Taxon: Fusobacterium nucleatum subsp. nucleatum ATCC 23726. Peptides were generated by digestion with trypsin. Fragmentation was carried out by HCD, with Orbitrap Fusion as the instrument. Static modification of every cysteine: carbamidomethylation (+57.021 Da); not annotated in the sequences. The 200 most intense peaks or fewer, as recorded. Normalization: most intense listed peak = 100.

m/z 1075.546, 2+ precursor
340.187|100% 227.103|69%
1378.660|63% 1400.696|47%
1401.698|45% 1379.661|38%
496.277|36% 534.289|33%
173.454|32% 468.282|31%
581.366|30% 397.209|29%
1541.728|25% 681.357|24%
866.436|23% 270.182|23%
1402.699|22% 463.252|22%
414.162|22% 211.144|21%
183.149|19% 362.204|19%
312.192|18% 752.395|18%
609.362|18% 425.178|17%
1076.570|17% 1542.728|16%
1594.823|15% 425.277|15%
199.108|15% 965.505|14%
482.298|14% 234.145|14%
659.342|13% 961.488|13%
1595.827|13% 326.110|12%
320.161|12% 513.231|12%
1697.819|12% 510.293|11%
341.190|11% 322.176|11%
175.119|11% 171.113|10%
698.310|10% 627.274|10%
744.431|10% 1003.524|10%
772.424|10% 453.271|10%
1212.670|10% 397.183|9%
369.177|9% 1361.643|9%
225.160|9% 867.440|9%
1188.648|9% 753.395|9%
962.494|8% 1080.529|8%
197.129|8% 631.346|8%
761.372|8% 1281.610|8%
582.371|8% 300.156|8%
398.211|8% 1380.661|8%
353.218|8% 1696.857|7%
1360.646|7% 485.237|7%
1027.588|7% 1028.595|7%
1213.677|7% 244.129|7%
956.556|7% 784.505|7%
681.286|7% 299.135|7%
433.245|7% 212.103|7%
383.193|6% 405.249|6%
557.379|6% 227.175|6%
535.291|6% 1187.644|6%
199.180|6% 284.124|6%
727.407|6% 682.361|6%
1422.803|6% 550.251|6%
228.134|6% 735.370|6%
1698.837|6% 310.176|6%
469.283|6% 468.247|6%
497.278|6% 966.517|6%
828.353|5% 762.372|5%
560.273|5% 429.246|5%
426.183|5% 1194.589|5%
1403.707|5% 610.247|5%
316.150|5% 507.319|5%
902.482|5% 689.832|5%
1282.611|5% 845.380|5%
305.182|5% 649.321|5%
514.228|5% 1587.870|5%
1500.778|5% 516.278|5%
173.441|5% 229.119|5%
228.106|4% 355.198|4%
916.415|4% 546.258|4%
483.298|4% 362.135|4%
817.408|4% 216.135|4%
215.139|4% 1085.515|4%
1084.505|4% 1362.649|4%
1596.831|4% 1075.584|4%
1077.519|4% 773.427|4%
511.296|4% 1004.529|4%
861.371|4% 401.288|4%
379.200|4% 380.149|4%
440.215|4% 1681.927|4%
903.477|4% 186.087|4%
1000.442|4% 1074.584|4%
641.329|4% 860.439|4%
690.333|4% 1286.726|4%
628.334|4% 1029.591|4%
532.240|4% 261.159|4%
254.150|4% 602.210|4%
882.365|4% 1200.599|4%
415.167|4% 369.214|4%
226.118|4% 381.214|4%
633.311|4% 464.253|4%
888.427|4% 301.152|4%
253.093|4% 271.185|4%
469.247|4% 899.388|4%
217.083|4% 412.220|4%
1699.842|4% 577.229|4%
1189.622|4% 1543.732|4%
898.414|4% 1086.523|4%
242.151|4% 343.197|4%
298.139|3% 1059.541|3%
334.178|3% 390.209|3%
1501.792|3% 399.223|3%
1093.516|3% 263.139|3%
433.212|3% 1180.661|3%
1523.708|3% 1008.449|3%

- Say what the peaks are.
  234.145 (y2 +SK), 305.182 (y3 +A), 362.204 (y4 +G), 463.252 (y5 +T), 534.289 (y6 +A), 681.357 (y7 +F), 752.395 (y8 +A), 866.436 (y9 +N), 965.505 (y10 +V), 1080.529 (y11 +D), 1281.610 (y13 +SN), 1378.660 (y14 +P), 689.832 (y14 2+), 1541.728 (y15 +Y), 1697.819 (y17 +GV), 211.144 (b2 +LP), 340.187 (b3 +E), 453.271 (b4 +I), 510.293 (b5 +G), 609.362 (b6 +V), 772.424 (b7 +Y), 216.135 (y2-H2O), 516.278 (y6-H2O), 735.370 (y8-NH3), 1360.646 (y14-H2O), 1361.643 (y14-NH3), 1523.708 (y15-H2O), 322.176 (b3-H2O), 183.149 (a2), 312.192 (a3), 425.277 (a4), 482.298 (a5), 581.366 (a6), 744.431 (a7), 270.182 (internal-IGV), 299.135 (internal-PSN), 300.156 (internal-EIG), 301.152 (internal-ATGA), 320.161 (internal-GVY), 397.209 (internal-PEIG), 399.223 (internal-EIGV), 414.162 (internal-PSND), 433.245 (internal-IGVY), 496.277 (internal-PEIGV), 513.231 (internal-PSNDV), 627.274 (internal-PSNDVN), 659.342 (internal-PEIGVY), 271.185 (internal-IGV 13C), 341.190 (b3 13C), 398.211 (internal-PEIG 13C), 415.167 (internal-PSND 13C), 464.253 (y5 13C), 483.298 (a5 13C), 497.278 (internal-PEIGV 13C), 511.296 (b5 13C), 535.291 (y6 13C), 582.371 (a6 13C), 682.361 (y7 13C), 690.333 (y14 2+ 13C), 753.395 (y8 13C), 773.427 (b7 13C), 867.440 (y9 13C), 966.517 (y10 13C), 1282.611 (y13 13C), 1362.649 (y14-NH3 13C), 1379.661 (y14 13C), 1380.661 (y14 13C2), 1542.728 (y15 13C), 1543.732 (y15 13C2), 1698.837 (y17 13C), 1699.842 (y17 13C2)

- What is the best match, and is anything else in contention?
  LPEIGVYPSNDVNAFATGASK
Certainty: 0.99

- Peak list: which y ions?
  y2, y3, y4, y5, y6, y7, y8, y9, y10, y11, y13, y14, y15 and y17.

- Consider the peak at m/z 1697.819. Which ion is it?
  m/z 1697.819 is due to y17, that is, the last 17 residues (GVYPSNDVNAFATGASK), charge 1+.

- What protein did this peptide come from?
  Peptidase, M48 family (HMPREF0397_1595, D5REG0), residues 109 to 129.

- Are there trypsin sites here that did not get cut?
  None.